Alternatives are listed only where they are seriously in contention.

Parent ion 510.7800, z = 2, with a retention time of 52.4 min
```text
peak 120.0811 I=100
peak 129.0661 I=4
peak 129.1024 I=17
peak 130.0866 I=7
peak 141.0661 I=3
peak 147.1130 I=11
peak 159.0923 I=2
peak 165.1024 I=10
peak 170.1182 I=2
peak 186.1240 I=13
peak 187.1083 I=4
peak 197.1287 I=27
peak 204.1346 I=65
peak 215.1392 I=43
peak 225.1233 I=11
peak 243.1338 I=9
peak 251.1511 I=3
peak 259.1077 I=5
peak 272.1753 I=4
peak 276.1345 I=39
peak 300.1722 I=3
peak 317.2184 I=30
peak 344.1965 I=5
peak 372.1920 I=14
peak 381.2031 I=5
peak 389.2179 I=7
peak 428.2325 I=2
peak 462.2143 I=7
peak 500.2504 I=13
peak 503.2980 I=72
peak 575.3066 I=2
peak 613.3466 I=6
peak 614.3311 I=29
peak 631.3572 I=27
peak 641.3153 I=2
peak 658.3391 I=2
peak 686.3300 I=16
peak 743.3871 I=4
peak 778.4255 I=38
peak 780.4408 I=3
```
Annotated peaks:
- 120.0811: immonium F
- 503.2980: y4
- 204.1346: y2
- 215.1392: a2
- 276.1345: internal-FQ
- 778.4255: y6
- 317.2184: y3
- 614.3311: y5-NH3
- 631.3572: y5
- 129.1024: y1-H2O
- 686.3300: b5-H2O
- 372.1920: b3-H2O
- 500.2504: b4-H2O
- 186.1240: y2-H2O
- 147.1130: y1
- 225.1233: b2-H2O
- 243.1338: b2
- 389.2179: internal-LFQ
- 462.2143: internal-FQW
- 130.0866: y1-NH3
- 381.2031: y6-NH3 2+
- 187.1083: y2-NH3
- 272.1753: internal-WL-CO
- 300.1722: internal-WL
- 159.0923: immonium W
- 428.2325: internal-QWL
Likeliest peptide: ELFQWLGK (99%)
PTMs: none | Molecular formula: C50H73N11O12 | Mass error: +1.4 ppm | From protein: Thyrotropin-releasing hormone-degrading ectoenzyme (TRHDE, Q9UKU6) | Neutral mass: 1019.545 Da | Order not fixed by the main ion series: E1-L2

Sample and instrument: In terms of species, the sample is from Homo sapiens. Fragmentation by HCD.